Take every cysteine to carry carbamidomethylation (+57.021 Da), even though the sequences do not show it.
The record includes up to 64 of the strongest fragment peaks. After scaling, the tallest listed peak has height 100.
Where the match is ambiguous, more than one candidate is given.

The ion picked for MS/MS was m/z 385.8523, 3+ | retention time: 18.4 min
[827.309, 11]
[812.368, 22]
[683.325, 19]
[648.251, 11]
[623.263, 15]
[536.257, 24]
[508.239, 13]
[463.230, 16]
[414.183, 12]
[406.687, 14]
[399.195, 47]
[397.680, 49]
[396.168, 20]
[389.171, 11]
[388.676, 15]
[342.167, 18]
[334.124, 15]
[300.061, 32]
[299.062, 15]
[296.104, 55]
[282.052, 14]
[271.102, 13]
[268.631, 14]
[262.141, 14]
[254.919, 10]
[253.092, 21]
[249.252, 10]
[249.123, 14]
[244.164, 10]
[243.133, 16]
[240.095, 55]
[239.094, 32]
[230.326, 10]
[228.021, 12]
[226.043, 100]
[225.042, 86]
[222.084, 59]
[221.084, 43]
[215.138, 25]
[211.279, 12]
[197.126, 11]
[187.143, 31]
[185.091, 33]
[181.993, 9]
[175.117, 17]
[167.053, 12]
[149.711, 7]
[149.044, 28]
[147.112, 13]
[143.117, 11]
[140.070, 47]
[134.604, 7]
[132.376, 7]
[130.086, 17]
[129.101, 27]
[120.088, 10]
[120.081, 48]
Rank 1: ETLEFHHDK (99%)
Modifications: none
Molecular formula: C51H74N14O17
Monoisotopic mass: 1154.5356 Da
Share of listed intensity explained: 26%
Cleavages seen: 7 of 8
Neutral mass: 1154.535 Da
Matched peaks:
[827.309, 11] = ?
[812.368, 22] = y6
[683.325, 19] = y5
[648.251, 11] = ?
[623.263, 15] = ?
[536.257, 24] = y4
[508.239, 13] = ?
[463.230, 16] = y7 2+
[414.183, 12] = ?
[406.687, 14] = y6 2+
[399.195, 47] = y3
[397.680, 49] = y6-H2O 2+
[396.168, 20] = ?
[389.171, 11] = ?
[388.676, 15] = ?
[342.167, 18] = y5 2+
[334.124, 15] = ?
[300.061, 32] = ?
[299.062, 15] = ?
[296.104, 55] = ?
[282.052, 14] = ?
[271.102, 13] = ?
[268.631, 14] = y4 2+
[262.141, 14] = y2
[254.919, 10] = ?
[253.092, 21] = ?
[249.252, 10] = ?
[249.123, 14] = ?
[244.164, 10] = ?
[243.133, 16] = ?
[240.095, 55] = ?
[239.094, 32] = ?
[230.326, 10] = ?
[228.021, 12] = ?
[226.043, 100] = ?
[225.042, 86] = ?
[222.084, 59] = ?
[221.084, 43] = ?
[215.138, 25] = ?
[211.279, 12] = ?
[197.126, 11] = ?
[187.143, 31] = ?
[185.091, 33] = ?
[181.993, 9] = ?
[175.117, 17] = ?
[167.053, 12] = ?
[149.711, 7] = ?
[149.044, 28] = ?
[147.112, 13] = y1
[143.117, 11] = ?
[140.070, 47] = ?
[134.604, 7] = ?
[132.376, 7] = ?
[130.086, 17] = y1-NH3
[129.101, 27] = y1-H2O
[120.088, 10] = ?
[120.081, 48] = imm. F

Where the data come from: Cleavage enzyme: trypsin. Recorded with HCD fragmentation (instrument: LTQ Orbitrap Elite).